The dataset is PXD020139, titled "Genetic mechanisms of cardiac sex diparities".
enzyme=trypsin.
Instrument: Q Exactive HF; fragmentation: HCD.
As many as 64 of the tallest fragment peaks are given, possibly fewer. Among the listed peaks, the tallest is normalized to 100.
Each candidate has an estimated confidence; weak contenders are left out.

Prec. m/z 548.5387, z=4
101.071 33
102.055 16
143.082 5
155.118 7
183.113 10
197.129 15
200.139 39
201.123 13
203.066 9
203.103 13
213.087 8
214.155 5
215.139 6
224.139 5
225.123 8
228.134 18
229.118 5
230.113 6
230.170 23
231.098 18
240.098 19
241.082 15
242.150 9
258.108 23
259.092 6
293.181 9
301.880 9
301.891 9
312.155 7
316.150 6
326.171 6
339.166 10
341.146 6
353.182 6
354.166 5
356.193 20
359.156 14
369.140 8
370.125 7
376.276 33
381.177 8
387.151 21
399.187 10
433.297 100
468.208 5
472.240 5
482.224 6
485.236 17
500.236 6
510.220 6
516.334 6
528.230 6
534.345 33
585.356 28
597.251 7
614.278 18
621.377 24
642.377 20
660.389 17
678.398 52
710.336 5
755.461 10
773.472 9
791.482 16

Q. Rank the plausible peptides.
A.
1. NLQEEISDLTEQLGSTGK(tmt) | 99%

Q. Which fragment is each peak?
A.
immonium Q	101.071
immonium E	102.055
int(IS-H2O)	183.113
int(LT-H2O)	197.129
a2	200.139
int(IS)	201.123
int(SD)	203.066
int(TE-CO)	203.103
int(TE-H2O)	213.087
int(LQ-CO)	214.155
int(LT)	215.139
b2	228.134
int(DL)	229.118
int(QE-CO)	230.113
intact tag	230.170
int(TE)	231.098
int(QE-H2O)	240.098
int(EE-H2O)	241.082
int(LQ)	242.150
int(QE)	258.108
int(EE)	259.092
int(ISD)	316.150
b3-NH3	339.166
int(TEQ-H2O)	341.146
b3	356.193
int(TEQ)	359.156
int(QEE-H2O)	369.140
y1	376.276
int(QEE)	387.151
y2	433.297
b4-NH3	468.208
int(LTEQ)	472.240
b4	485.236
int(LQEE)	500.236
y3-H2O	516.334
y3	534.345
b5-NH3	597.251
b5	614.278
y4	621.377
y5-H2O	660.389
y5	678.398
b6-NH3	710.336
y6-H2O	773.472
y6	791.482

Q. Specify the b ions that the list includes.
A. b2, b3, b4 and b5.